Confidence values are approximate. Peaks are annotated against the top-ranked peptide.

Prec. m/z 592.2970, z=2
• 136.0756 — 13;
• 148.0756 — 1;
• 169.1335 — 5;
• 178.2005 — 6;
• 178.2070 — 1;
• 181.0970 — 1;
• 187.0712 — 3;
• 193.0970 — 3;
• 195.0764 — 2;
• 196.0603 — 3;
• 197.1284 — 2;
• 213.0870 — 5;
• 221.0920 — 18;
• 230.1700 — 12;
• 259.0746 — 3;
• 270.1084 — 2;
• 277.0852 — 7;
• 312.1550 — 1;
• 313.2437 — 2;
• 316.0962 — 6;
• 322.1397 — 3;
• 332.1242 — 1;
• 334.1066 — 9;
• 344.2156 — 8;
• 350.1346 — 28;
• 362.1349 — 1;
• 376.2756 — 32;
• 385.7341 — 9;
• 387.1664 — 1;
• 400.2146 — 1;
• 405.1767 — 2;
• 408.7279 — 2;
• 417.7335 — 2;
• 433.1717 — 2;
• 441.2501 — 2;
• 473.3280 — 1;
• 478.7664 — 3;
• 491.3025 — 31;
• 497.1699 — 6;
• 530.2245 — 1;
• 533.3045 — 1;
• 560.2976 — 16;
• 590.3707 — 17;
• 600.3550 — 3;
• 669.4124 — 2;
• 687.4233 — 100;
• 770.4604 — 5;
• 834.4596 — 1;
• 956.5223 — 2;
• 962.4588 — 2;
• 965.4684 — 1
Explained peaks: Imm-Y at 136.08; internal PV-CO at 169.13; internal GE at 187.07; a2+ at 193.10; internal PV at 197.13; b2+ at 221.09; intact tag at 230.17; internal EM[Oxidation]-H2O at 259.07; internal EM[Oxidation] at 277.09; internal PVD at 312.16; internal GEM[Oxidation]-H2O at 316.10; a3+ at 322.14; b3-H2O+ at 332.12; internal GEM[Oxidation] at 334.11; y4++ at 344.22; b3+ at 350.13; y1+ at 376.28; y5-CH4SO++ at 385.73; y5-H2O++ at 408.73; y5++ at 417.73; b4-CH4SO+ at 433.17; y2+ at 491.30; b4+ at 497.17; b5-CH4SO+ at 530.22; precursor-CH4SO++ at 560.30; y3+ at 590.37; y4-H2O+ at 669.41; y4+ at 687.42; y5-CH4SO+ at 770.46; y5+ at 834.46; y7-CH4SO+ at 956.52
Best candidate: YGEM[Oxidation]PVDK[TMT6plex] (near certain, 99%)
PTMs: oxidation on M4 and a TMT 6/10/11-plex tag on K8
Calculated mass: 1182.5794 Da
Precursor error: +0.1 ppm
Share of listed intensity explained: 90%
Cleavages seen: 6 of 7
Precursor neutral mass: 1182.579 Da
Residues whose order the peaks leave open: Y1-G2

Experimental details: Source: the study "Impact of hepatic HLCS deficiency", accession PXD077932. Sample species: Mus musculus. Digestion: trypsin. Instrument: Orbitrap Fusion Lumos; fragmentation: HCD.